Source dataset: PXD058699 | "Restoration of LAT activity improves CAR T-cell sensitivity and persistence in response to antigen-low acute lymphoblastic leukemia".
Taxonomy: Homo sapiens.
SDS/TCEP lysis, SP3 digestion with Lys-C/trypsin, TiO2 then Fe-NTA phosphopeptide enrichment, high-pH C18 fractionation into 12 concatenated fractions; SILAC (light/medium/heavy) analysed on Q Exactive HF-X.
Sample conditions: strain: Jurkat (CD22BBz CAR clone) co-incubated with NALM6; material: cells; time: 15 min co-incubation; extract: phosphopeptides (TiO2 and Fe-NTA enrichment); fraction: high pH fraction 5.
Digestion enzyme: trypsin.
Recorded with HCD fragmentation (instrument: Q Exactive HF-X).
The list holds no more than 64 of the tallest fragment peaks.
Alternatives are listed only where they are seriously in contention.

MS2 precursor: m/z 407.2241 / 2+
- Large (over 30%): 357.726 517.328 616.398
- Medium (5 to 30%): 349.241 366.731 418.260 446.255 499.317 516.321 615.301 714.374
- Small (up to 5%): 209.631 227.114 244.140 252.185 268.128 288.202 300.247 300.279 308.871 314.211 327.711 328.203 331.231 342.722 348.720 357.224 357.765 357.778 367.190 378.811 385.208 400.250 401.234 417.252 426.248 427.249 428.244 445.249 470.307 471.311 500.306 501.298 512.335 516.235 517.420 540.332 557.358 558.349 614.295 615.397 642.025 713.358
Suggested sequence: VVVS[Phospho]PTK[Label:2H(4)]
Confidence in the match: confident
Other candidates: none
Modifications: phosphorylation on S4 and a SILAC label on K7; Calculated monoisotopic mass: 812.4347 Da; Precursor error: -1.3 ppm; Share of listed intensity explained: 48%; Bond coverage: 5 of 6; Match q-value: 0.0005; Source protein: Nucleolin (NCL, P19338); Taxon: Homo sapiens; Order not fixed by the main ion series: T6-K7
What each peak is: {"517.33": "y5-H3PO4", "616.40": "y6-H3PO4", "418.26": "y4-H3PO4", "349.24": "y3", "714.37": "y6", "615.30": "y5", "516.24": "y4", "209.63": "y4-H3PO4^2+", "331.23": "y3-H2O", "252.19": "y2"}